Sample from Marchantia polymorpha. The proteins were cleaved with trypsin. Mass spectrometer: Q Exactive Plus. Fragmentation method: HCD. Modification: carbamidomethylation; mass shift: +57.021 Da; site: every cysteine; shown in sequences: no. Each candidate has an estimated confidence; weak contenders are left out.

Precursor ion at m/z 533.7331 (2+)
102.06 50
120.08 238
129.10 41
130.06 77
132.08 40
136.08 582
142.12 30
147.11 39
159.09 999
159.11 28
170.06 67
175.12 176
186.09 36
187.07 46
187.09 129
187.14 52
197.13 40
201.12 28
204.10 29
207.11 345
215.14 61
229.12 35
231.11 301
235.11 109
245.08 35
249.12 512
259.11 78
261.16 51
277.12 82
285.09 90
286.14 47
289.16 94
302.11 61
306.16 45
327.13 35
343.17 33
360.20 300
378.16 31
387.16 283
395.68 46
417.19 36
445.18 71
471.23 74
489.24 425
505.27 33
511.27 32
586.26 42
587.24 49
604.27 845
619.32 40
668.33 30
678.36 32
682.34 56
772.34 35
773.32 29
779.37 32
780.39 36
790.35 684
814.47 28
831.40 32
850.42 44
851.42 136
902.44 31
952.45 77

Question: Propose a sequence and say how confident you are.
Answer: EFWDEANR, 0.99

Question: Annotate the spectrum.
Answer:
175.12,y1
289.16,y2
360.20,y3
489.24,y4
604.27,y5
790.35,y6
395.68,y6^2
277.12,b2
343.17,y3-17
471.23,y4-18
586.26,y5-18
587.24,y5-17
772.34,y6-18
773.32,y6-17
387.16,y6-17^2
259.11,b2-18
445.18,b3-18
102.06,a1
249.12,a2
245.08,internal DE
302.11,internal WD
120.08,imm(F)
159.09,imm(W)

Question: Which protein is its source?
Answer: Eukaryotic translation initiation factor 3 subunit K (Mp_5g18860, A0AAF6BJW0), residues 116 to 123; the same sequence is also encoded elsewhere (other genes: 1).

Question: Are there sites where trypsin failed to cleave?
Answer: Zero.

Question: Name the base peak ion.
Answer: What appears at m/z 159.09 is imm(W), namely the immonium ion of tryptophan.

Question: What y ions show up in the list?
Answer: y1, y2, y3, y4, y5 and y6.